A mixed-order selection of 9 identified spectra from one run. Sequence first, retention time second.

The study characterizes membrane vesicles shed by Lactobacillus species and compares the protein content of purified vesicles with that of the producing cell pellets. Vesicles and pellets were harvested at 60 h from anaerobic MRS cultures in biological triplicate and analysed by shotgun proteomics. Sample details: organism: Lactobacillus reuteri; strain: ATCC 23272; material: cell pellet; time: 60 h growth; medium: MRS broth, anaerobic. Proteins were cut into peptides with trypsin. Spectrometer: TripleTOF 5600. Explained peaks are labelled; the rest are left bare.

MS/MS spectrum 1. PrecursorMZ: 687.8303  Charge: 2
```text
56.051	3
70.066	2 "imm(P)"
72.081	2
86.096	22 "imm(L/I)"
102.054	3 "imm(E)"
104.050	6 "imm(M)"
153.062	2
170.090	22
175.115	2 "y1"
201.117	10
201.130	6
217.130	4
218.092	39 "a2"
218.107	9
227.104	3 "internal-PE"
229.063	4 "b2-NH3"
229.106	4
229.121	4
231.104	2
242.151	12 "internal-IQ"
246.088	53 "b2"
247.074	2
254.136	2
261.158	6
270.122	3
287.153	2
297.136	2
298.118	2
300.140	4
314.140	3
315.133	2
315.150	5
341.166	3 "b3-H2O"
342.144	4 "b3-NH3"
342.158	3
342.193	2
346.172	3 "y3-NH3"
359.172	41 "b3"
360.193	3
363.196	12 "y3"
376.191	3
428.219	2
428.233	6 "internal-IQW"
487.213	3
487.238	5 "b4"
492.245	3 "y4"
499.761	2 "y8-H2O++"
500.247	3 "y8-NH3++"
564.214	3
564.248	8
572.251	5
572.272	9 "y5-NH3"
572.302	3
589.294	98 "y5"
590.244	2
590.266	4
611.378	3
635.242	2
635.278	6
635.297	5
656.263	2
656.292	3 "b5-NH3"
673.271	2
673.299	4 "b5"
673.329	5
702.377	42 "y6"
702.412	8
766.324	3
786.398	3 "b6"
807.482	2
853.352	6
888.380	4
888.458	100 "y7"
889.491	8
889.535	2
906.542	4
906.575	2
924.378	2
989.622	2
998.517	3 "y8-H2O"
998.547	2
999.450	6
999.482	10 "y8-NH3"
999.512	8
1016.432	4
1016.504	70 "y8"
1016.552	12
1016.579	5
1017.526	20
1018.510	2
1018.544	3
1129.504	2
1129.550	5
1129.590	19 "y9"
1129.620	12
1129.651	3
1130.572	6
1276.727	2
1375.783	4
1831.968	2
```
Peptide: NMIQWLPESTR
Estimated probability: 99%
Alternative assignments: none close
Retention time: 69.5 min

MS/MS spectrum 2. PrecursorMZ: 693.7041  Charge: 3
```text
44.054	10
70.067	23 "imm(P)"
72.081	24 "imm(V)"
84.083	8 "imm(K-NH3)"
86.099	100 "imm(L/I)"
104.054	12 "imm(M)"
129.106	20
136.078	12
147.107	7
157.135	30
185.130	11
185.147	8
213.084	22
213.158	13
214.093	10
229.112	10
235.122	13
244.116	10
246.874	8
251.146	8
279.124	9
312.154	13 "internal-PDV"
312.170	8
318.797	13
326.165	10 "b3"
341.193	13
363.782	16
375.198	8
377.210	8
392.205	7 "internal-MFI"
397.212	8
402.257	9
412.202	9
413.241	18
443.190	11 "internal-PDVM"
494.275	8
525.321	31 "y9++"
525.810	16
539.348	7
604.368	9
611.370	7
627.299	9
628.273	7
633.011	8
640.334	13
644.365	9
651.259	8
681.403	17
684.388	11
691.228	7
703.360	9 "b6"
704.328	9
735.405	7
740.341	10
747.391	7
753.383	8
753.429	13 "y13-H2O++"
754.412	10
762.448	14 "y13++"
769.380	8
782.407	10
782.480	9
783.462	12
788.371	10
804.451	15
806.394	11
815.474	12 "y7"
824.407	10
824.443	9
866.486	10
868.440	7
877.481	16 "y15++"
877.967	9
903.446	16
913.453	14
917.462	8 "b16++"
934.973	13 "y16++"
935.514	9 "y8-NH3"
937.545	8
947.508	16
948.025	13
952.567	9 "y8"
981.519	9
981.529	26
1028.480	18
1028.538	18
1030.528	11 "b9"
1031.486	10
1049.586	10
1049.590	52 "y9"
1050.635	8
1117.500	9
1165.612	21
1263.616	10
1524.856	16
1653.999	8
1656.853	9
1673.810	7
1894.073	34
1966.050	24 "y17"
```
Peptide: IPDVMFIVDPHKEQIAVK
Estimated probability: 99%
Alternative assignments: none close
Retention time: 164.4 min

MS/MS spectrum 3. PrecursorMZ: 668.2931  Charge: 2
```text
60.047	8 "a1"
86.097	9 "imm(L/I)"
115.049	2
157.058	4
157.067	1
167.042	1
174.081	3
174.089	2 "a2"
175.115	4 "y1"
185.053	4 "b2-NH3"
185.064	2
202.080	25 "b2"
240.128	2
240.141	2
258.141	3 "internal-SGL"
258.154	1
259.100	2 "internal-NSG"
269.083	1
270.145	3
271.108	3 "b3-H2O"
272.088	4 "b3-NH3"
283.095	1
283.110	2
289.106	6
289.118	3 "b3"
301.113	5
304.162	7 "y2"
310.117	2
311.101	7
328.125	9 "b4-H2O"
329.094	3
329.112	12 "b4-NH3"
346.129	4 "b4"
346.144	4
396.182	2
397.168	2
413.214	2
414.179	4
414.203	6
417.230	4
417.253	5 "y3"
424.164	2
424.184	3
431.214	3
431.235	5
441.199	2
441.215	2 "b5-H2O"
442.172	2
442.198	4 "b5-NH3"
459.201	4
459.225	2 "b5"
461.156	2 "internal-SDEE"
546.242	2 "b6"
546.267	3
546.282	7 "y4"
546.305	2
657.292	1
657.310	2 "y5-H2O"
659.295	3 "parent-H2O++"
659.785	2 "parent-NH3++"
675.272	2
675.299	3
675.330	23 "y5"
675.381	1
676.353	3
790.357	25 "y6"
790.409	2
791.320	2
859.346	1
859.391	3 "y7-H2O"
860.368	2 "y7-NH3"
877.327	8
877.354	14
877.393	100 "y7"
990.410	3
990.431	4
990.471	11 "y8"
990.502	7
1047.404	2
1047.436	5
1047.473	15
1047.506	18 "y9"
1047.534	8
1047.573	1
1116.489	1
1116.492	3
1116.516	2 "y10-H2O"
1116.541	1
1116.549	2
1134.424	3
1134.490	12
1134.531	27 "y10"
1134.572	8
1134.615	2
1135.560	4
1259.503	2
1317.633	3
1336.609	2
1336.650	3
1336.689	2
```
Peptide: SNSGLSDEEIER
Estimated probability: 99%
Alternative assignments: none close
Retention time: 49.5 min

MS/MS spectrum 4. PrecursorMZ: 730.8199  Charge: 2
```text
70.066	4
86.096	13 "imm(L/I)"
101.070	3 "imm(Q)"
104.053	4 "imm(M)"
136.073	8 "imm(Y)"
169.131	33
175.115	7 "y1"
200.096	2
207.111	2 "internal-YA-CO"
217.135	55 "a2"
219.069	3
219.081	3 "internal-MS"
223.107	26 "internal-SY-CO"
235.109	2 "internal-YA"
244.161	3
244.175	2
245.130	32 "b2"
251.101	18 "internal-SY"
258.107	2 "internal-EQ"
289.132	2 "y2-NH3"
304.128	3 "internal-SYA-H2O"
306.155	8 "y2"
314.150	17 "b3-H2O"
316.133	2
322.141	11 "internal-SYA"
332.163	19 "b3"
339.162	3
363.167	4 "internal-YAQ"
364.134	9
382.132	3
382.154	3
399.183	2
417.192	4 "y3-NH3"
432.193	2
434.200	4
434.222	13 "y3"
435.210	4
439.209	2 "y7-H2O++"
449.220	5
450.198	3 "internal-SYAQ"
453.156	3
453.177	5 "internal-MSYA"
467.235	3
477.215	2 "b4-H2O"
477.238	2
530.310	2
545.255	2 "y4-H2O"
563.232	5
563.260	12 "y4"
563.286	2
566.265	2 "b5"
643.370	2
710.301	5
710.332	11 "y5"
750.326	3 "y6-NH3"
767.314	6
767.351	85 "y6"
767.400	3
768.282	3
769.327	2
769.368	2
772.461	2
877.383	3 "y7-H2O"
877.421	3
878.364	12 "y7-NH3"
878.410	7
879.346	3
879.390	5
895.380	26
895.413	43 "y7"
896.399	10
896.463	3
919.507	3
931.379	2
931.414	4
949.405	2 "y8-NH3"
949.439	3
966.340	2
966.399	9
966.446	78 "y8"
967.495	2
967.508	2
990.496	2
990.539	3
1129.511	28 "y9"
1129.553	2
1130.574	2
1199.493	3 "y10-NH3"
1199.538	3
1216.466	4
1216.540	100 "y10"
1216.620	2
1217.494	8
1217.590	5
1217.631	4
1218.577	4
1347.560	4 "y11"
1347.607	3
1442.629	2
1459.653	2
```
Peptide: LMSYAQGFEQMR
Estimated probability: 99%
Alternative assignments: none close
Retention time: 64.1 min

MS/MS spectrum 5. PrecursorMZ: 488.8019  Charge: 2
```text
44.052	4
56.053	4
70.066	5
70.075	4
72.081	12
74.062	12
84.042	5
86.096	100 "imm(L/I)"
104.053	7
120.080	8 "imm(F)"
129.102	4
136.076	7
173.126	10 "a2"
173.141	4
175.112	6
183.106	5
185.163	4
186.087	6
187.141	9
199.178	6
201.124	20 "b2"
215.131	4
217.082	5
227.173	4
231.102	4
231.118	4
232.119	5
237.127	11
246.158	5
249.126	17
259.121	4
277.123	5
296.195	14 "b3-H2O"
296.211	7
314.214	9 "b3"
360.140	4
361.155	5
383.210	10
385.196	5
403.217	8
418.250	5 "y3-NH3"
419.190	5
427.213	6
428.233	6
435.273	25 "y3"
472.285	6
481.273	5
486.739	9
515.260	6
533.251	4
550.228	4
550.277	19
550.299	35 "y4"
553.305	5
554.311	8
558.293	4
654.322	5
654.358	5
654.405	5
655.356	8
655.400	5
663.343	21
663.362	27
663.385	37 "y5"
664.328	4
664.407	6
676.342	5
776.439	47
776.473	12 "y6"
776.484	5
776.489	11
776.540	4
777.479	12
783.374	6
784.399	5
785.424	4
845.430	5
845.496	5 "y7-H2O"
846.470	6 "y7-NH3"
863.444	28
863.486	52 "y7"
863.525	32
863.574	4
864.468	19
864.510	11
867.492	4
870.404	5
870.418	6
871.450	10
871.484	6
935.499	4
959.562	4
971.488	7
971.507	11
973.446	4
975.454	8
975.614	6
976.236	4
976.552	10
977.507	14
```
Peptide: ISLLDFLR
Estimated probability: 95%
Alternative assignments: none close
Retention time: 87.7 min

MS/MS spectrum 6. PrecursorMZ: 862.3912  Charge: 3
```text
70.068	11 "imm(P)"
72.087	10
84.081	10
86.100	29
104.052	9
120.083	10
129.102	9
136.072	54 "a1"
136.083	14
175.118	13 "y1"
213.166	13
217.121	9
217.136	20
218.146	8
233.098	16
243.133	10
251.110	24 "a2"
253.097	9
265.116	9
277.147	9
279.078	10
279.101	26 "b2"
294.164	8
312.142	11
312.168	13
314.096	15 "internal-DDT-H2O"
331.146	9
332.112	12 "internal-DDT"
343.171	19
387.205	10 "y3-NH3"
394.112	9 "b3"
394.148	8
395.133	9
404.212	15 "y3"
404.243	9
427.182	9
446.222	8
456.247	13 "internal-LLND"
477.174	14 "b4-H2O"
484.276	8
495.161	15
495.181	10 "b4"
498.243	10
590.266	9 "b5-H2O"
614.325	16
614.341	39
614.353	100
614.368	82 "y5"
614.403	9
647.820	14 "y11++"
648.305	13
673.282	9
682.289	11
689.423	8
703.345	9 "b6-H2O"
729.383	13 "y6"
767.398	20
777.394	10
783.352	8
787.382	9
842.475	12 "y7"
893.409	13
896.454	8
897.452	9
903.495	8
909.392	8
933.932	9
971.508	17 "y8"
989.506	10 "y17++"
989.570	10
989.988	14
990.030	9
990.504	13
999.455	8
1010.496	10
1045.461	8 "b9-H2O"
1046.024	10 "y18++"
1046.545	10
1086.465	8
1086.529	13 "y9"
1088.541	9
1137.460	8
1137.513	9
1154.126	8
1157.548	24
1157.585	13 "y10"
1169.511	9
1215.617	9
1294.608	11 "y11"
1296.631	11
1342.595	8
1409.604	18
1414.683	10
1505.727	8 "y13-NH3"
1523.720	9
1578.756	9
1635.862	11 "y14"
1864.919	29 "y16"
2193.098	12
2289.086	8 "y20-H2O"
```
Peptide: YDDTLLNDILDHADELDPITQR
Estimated probability: 99%
Alternative assignments: none close
Retention time: 96.8 min

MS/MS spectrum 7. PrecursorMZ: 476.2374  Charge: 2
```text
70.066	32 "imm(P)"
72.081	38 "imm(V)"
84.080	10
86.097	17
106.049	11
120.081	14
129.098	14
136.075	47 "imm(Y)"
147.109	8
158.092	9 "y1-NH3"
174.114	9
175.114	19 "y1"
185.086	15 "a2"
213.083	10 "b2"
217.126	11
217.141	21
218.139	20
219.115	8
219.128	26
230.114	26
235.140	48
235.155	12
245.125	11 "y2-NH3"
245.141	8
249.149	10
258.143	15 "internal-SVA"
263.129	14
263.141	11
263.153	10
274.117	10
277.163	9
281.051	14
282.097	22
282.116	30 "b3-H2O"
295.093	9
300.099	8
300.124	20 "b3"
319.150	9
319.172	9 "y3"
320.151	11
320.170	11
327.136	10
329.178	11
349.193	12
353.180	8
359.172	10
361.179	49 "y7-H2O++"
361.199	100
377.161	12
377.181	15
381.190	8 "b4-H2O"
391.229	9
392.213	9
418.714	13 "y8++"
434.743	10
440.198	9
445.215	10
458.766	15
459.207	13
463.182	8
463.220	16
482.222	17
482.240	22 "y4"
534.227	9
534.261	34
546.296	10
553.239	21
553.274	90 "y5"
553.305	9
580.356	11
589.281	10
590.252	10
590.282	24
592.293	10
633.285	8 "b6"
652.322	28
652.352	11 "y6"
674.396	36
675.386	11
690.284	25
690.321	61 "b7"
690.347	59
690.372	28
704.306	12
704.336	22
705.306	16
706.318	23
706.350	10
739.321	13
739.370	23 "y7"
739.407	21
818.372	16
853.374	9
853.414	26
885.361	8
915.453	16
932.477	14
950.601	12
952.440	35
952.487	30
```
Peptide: DPSVAYGSR
Estimated probability: 99%
Alternative assignments: none close
Retention time: 44.9 min

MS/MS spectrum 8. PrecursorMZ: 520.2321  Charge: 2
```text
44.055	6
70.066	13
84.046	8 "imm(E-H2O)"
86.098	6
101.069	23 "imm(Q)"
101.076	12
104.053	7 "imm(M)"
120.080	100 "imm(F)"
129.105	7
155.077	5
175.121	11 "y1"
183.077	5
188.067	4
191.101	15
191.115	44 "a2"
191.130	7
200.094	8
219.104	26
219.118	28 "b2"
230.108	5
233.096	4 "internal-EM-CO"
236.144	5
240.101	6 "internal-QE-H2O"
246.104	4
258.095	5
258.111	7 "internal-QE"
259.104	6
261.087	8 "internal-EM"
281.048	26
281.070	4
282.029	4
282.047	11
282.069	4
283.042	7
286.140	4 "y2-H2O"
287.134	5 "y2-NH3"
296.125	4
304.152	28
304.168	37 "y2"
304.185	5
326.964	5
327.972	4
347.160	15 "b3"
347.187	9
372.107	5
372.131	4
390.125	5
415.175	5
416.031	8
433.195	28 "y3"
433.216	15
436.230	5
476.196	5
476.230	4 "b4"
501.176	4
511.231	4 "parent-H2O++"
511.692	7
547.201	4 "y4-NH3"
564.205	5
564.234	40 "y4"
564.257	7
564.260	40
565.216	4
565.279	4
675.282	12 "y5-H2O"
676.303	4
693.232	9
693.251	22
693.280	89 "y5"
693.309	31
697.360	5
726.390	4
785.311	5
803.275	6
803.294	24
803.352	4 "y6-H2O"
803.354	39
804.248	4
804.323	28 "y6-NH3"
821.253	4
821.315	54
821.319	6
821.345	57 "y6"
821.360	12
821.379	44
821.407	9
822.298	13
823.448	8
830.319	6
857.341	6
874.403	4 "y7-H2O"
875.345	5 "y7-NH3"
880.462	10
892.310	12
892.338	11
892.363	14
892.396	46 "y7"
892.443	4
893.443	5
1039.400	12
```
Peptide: FAQEMEER
Estimated probability: 99%
Alternative assignments: none close
Retention time: 46.7 min

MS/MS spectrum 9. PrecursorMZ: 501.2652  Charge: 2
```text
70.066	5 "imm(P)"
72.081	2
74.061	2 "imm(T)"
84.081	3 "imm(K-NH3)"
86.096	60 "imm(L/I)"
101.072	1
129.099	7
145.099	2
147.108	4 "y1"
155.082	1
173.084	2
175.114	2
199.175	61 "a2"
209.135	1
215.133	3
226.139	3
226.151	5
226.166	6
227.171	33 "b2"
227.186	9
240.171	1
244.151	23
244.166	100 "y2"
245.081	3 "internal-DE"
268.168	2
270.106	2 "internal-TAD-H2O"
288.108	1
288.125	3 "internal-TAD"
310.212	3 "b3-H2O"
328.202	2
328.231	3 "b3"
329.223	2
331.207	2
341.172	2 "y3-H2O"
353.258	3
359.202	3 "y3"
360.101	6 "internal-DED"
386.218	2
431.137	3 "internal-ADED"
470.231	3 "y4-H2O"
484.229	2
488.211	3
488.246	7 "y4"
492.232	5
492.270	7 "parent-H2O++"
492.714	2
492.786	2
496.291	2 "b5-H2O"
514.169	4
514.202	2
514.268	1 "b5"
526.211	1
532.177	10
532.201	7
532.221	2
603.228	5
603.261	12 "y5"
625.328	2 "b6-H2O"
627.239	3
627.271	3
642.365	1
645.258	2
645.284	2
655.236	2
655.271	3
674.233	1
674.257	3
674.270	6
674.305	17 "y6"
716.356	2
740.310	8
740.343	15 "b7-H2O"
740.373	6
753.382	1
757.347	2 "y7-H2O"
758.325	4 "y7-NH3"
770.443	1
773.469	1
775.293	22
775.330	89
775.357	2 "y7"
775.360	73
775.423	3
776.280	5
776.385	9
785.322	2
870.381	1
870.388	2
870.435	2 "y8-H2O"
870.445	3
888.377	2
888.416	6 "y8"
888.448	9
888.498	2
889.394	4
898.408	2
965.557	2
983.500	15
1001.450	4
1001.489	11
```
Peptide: LLTADEDPK
Estimated probability: 99%
Alternative assignments: none close
Retention time: 47.1 min